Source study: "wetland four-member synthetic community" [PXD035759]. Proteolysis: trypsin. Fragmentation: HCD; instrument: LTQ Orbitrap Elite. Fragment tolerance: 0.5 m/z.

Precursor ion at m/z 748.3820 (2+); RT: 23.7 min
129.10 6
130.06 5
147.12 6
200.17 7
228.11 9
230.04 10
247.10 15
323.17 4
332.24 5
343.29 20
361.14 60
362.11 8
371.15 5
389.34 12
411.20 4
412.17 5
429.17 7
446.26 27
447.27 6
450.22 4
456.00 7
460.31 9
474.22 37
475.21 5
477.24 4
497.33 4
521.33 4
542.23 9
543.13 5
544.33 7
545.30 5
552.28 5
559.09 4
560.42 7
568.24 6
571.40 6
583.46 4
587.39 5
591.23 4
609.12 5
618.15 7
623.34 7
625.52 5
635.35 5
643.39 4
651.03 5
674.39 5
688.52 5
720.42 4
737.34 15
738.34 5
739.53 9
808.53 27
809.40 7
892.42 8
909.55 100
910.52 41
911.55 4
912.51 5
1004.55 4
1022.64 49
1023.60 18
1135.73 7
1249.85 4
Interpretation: MDNLITANYAGGKK (secure, 99%)
Modifications: none
Elemental formula: C64H106N18O21S
Theoretical neutral mass: 1494.7501 Da
Precursor error: -0.4 ppm
Explained intensity: 72%
Bonds covered: 11 of 13
Protein match: Putative solute-binding component of ABC transporter (Ccel_1987, B8I3J2)
Residues: 239-252
Species: Ruminiclostridium cellulolyticum
Precursor neutral mass: 1494.749 Da
Order not fixed by the main ion series: M1-D2, G12-K13
Interpreted peaks:
129.10 6 y1-H2O
130.06 5 ?
147.12 6 y1
200.17 7 ?
228.11 9 ?
230.04 10 b2-NH3
247.10 15 b2
323.17 4 ?
332.24 5 y3
343.29 20 ?
361.14 60 b3
362.11 8 b3 M+1
371.15 5 ?
389.34 12 y4
411.20 4 ?
412.17 5 ?
429.17 7 ?
446.26 27 a4
447.27 6 ?
450.22 4 ?
456.00 7 ?
460.31 9 y5
474.22 37 b4
475.21 5 b4 M+1
477.24 4 ?
497.33 4 ?
521.33 4 ?
542.23 9 ?
543.13 5 ?
544.33 7 ?
545.30 5 ?
552.28 5 ?
559.09 4 ?
560.42 7 ?
568.24 6 ?
571.40 6 ?
583.46 4 ?
587.39 5 b5
591.23 4 ?
609.12 5 ?
618.15 7 ?
623.34 7 y6
625.52 5 y12++
635.35 5 ?
643.39 4 ?
651.03 5 ?
674.39 5 ?
688.52 5 ?
720.42 4 y7-NH3
737.34 15 y7
738.34 5 y7 M+1
739.53 9 precursor-H2O++
808.53 27 y8
809.40 7 y8 M+1
892.42 8 y9-NH3
909.55 100 y9
910.52 41 y9 M+1
911.55 4 ?
912.51 5 ?
1004.55 4 y10-H2O
1022.64 49 y10
1023.60 18 y10 M+1
1135.73 7 y11
1249.85 4 y12